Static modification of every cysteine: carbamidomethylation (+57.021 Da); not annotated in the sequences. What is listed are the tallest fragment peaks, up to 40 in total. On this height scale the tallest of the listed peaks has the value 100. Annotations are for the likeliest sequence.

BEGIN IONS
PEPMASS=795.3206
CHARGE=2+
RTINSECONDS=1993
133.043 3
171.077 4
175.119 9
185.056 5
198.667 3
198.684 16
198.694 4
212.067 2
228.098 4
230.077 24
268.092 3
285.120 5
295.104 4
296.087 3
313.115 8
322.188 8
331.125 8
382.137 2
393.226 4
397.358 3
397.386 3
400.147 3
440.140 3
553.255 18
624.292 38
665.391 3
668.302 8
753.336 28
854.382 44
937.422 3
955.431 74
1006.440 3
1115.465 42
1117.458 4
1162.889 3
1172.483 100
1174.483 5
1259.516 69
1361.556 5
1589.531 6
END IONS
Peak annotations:
175.119	y1
322.188	y2
393.226	y3
553.255	y4
624.292	y5
753.336	y6
854.382	y7
955.431	y8
1115.465	y9
1172.483	y10
1259.516	y11
230.077	b2
331.125	b3
937.422	y8-H2O
212.067	b2-H2O
313.115	b3-H2O
400.147	b4-H2O
133.043	immonium C(cam)
Peptide call: DNTSGCTTEACAFR
Assignment confidence: 0.99
Lower-ranked matches: nothing close
Modifications: only the fixed ones; Calculated monoisotopic mass: 1588.6246 Da; Mass error: +1.3 ppm; Explained intensity: 83%; Source protein: thioredoxin-dependent peroxiredoxin (ygaF, A0A0B7H0Z3); Residues: 39-52; Residues whose order the peaks leave open: D1-N2

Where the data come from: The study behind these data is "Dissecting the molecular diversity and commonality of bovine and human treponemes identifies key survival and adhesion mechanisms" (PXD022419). Experimental condition: organism: Treponema phagedenis; material: cell pellet. Protein cleavage by trypsin. MS/MS acquired on Q Exactive.